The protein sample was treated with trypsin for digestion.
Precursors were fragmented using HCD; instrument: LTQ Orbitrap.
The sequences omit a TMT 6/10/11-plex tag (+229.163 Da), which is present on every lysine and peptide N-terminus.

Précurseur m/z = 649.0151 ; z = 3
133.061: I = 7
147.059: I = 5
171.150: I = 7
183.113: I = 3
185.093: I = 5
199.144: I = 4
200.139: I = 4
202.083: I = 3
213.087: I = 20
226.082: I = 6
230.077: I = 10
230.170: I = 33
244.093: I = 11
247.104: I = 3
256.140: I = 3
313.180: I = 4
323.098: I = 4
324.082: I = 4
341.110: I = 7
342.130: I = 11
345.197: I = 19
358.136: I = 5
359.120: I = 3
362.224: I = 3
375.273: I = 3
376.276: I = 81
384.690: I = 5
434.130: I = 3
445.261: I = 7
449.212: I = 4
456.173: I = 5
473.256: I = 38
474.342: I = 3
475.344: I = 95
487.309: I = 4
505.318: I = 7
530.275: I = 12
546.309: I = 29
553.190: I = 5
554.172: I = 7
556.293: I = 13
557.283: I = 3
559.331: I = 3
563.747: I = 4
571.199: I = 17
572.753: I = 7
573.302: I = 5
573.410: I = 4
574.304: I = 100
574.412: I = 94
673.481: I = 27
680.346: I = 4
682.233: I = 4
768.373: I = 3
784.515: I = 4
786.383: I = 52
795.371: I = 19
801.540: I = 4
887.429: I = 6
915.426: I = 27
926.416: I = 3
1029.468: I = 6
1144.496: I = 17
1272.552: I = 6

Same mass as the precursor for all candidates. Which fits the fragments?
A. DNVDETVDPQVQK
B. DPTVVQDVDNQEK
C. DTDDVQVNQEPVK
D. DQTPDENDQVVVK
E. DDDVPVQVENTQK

Selected: D, DQTPDENDQVVVK.

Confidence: confident, 99%
Annotation: 574.30 b_3 | 475.34 y_2 | 574.41 y_3 | 376.28 y_1 | 786.38 b_5 | 473.26 b_2 | 230.17 cleaved tag | 546.31 a_3 | 673.48 y_4 | 915.43 b_6 | 213.09 internal-PD | 345.20 b_1 | 1144.50 b_8 | 571.20 internal-PDEND | 556.29 b_3-H2O | 342.13 internal-PDE | 244.09 internal-EN | 230.08 internal-ND | 445.26 a_2 | 341.11 internal-DEN-H2O | 171.15 internal-VV-CO | 1029.47 b_7 | 887.43 a_6 | 1272.55 b_9 | 226.08 internal-EN-H2O | 456.17 internal-PDEN | 358.14 internal-NDQ | 185.09 internal-PD-CO | 784.52 y_5-NH3 | 801.54 y_5 | 199.14 internal-VV | 557.28 b_3-NH3 | 768.37 b_5-H2O | 359.12 internal-DEN | 202.08 internal-ND-CO